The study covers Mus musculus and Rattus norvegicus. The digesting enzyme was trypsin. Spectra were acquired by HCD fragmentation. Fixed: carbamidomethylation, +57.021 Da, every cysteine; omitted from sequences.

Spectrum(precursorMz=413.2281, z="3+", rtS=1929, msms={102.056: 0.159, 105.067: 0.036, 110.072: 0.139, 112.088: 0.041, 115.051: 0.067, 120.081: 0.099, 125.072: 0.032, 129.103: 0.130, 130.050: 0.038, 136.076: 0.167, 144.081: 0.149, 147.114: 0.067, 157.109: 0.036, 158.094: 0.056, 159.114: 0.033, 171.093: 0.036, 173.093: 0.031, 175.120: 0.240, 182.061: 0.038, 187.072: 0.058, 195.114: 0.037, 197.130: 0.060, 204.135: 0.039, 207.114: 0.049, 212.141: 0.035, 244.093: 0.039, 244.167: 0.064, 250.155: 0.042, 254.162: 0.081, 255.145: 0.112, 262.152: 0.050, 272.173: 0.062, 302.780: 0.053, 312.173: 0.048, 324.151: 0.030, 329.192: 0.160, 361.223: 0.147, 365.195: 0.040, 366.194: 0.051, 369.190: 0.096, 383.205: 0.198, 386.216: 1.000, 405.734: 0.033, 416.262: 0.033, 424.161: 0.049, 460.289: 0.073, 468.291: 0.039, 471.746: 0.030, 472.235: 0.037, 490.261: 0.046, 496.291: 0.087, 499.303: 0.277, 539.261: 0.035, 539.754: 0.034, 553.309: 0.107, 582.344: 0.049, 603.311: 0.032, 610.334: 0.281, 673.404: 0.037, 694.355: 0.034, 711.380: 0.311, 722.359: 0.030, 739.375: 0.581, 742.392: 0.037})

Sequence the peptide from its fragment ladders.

Precursor neutral mass is 1236.662 Da (m/z 413.2281, charge state 3+).

Start at 19.018 (water plus a proton) and follow the y series from the C-terminus:
y1 175.120: +156.102 = R
y2 272.173: +97.053 = P
y3 329.192: +57.019 = G
y4 386.216: +57.024 = G
y5 499.303: +113.087 = L/I
y(n) 742.392: +243.089 = tentatively D + Q, or E + N, or G + W, order unknown
Intact peptide (MH+) less the final y ion: 495.28 = a gap that this step does not resolve

b ladder as read from the N-terminus, with a proton (1.007) as the base:
b2 254.162: +253.155 = tentatively P + R, order unknown
b3 383.205: +129.043 = E
b4 496.291: +113.086 = L/I
b5 553.309: +57.018 = G
b6 610.334: +57.025 = G
b7 739.375: +129.041 = E

Together the steps give [gap 253.155]ELGGELGGPR, with each open stretch written as its mass. Leu and Ile weigh the same, so both are written L.

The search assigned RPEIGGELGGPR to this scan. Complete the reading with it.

253.155 = RP (calculated 253.154)
Its calculated mass is 1236.657 Da, and the precursor gives 1236.662.

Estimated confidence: 99%
Fragment matches: 175.120: y1, 272.173: y2, 329.192: y3, 386.216: y4, 499.303: y5, 250.155: y5 2+, 742.392: y8, 254.162: b2, 383.205: b3, 496.291: b4, 553.309: b5, 610.334: b6, 739.375: b7, 157.109: y1-H2O, 158.094: y1-NH3, 255.145: y2-NH3, 312.173: y3-NH3, 369.190: y4-NH3, 365.195: b3-H2O, 722.359: b7-NH3, 468.291: a4, 711.380: a7, 115.051: int(GG), 187.072: int(GE), 244.093: int(GGE), 102.056: imm. E, 112.088: imm. R-NH3